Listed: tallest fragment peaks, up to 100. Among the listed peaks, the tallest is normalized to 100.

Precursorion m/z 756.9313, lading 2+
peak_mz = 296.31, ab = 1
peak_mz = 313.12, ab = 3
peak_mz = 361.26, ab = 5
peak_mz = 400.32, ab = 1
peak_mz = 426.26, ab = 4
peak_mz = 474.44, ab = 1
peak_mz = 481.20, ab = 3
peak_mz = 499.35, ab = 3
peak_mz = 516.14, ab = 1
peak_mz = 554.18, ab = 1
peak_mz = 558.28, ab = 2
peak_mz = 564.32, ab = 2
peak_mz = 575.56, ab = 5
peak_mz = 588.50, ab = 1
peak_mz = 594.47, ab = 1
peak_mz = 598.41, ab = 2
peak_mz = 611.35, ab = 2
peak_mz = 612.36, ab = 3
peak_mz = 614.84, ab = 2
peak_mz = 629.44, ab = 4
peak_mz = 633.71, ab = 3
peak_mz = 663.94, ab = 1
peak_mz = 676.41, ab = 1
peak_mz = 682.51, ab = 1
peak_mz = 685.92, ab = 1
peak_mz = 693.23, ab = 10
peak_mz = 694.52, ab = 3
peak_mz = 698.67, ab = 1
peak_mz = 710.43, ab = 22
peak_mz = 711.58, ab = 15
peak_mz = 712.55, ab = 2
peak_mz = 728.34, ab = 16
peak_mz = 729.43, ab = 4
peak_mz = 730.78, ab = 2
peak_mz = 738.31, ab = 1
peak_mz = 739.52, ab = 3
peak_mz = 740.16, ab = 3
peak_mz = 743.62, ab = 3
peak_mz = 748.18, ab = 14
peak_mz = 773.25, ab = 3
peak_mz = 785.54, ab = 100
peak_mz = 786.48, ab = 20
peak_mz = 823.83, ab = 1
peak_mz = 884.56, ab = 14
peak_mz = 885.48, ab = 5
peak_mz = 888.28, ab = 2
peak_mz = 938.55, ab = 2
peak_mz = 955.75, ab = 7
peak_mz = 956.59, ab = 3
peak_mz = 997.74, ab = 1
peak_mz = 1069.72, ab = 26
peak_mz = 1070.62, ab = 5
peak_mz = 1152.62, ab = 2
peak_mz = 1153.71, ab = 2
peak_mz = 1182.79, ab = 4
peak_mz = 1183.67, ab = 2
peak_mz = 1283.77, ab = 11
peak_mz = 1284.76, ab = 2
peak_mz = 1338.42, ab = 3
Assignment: none found

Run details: Taxon: Serendipita vermifera MAFF 305830. The sample: method: 2D LC-MS/MS, LTQ Orbitrap. Enzymatic digestion was performed using trypsin. Fragment tolerance: 0.5 m/z.